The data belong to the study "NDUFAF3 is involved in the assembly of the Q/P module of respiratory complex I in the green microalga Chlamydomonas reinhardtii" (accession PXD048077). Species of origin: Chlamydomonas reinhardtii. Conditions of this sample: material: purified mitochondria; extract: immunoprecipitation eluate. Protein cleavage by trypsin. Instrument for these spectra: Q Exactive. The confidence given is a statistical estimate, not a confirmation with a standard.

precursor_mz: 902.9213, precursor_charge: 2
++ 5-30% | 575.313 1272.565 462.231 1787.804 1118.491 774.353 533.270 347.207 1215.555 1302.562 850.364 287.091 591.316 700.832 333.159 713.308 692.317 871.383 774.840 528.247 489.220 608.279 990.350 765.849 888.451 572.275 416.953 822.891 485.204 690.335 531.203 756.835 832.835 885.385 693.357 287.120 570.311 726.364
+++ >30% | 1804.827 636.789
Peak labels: 333.16 = internal FQG, 347.21 = y3, 462.23 = y4, 533.27 = b5, 572.28 = b6-H2O, 575.31 = y5, 608.28 = y11(2+), 636.79 = y12(2+), 690.34 = y6, 726.36 = b8-H2O, 765.85 = y14-NH3(2+), 774.35 = y14(2+), 850.36 = y7, 1118.49 = y10, 1215.56 = y11, 1272.57 = y12, 1804.83 = parent
Leading candidate: TGVFQGPGPNC(cam)DIDTAR - secure
Elemental formula: C75H117N23O27S; Precursor error: +3.9 ppm; Source protein: Uncharacterized protein (CHLRE_01g013250v5, A0A2K3E5K6); Species: Chlamydomonas reinhardtii; Observed mass: 1803.828 Da